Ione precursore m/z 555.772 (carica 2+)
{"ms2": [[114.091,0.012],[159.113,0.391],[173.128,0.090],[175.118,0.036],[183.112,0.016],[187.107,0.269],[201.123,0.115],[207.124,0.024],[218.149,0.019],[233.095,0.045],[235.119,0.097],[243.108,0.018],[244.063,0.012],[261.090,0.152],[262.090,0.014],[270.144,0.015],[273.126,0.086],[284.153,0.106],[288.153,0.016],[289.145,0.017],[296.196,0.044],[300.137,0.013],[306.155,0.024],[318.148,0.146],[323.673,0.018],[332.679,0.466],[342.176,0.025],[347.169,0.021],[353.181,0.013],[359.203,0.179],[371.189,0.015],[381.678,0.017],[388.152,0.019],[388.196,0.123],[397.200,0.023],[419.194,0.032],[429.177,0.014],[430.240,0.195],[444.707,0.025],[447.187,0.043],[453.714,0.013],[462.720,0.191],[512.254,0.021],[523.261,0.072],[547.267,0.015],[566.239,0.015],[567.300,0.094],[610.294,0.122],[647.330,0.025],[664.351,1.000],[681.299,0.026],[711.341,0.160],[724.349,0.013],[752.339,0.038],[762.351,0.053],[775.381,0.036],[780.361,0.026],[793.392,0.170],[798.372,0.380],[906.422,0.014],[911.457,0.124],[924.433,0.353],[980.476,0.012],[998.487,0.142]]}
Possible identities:
1) SVMEPHAPSR | very high, 99%
Modifications: none | Chemical formula: C46H75N15O15S | Share of listed intensity explained: 72% | Bond coverage: 8 of 9 | From protein: Ras-specific guanine nucleotide-releasing factor RalGPS2 (RALGPS2, Q86X27) | Protein positions: 374-383 | Precursor neutral mass: 1109.529 Da | Order not fixed by the main ion series: P8-S9
Annotation: y6 = 664.351; y6++ = 332.679; a2 = 159.113; y8 = 924.433; b2 = 187.107; y4 = 430.240; y8++ = 462.720; y3 = 359.203; y7 = 793.392; internal-ME = 261.090; b3 = 318.148; y7-H2O++ = 388.196; y5++ = 284.153; internal-PH = 235.119; y5 = 567.300; internal-ME-CO = 233.095; b4 = 447.187; b7 = 752.339; y7-H2O = 775.381; y1 = 175.118; a4 = 419.194; b6 = 681.299; y3-NH3 = 342.176; y6-NH3 = 647.330; internal-PH-CO = 207.124; internal-PHA = 306.155; y7++ = 397.200; y9++ = 512.254; y6-H2O++ = 323.673; b4-H2O = 429.177; y8-H2O = 906.422; y8-H2O++ = 453.714; b3-H2O = 300.137

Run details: Organism: Homo sapiens. Fragmentation used: HCD.